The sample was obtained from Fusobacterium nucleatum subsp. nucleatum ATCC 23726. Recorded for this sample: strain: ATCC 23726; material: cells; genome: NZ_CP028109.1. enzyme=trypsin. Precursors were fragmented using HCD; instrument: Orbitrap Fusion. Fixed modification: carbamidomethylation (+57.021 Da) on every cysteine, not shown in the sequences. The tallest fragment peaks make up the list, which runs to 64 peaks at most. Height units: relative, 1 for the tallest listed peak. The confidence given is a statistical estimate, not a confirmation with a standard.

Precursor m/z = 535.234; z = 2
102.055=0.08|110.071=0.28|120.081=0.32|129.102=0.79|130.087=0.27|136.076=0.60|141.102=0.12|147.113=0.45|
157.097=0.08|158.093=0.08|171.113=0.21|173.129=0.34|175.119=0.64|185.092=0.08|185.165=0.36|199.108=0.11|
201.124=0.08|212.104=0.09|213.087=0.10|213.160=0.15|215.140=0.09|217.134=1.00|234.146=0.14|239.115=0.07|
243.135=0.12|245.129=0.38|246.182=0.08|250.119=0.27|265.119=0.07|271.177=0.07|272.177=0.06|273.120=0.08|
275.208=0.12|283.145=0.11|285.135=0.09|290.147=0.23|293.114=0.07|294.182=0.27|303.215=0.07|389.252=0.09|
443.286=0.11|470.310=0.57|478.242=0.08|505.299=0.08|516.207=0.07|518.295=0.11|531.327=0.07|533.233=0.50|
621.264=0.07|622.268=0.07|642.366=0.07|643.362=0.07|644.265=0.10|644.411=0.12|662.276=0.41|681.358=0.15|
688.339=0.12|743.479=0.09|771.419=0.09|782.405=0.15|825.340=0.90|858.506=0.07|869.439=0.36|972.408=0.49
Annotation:
102.055,Imm-E
120.081,Imm-F
136.076,Imm-Y
158.093,y(1)-NH3
175.119,y(1)
217.134,a(2)
245.129,b(2)
265.119,int. YE-CO
273.120,y(2)-NH3
290.147,y(2)
293.114,int. YE
516.207,y(5)-NH3
533.233,y(5)
644.265,y(6)-H2O
662.276,y(6)
825.340,y(7)
972.408,y(8)
Candidates:
1. PFYEGGEDR	0.99
Matched intensity: 44%; Bond coverage: 6 of 8; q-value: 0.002; Protein: UPF0735 ACT domain-containing protein FN1487 (FN1487, Q8RDM5); Stretches of unproven order: G5-E7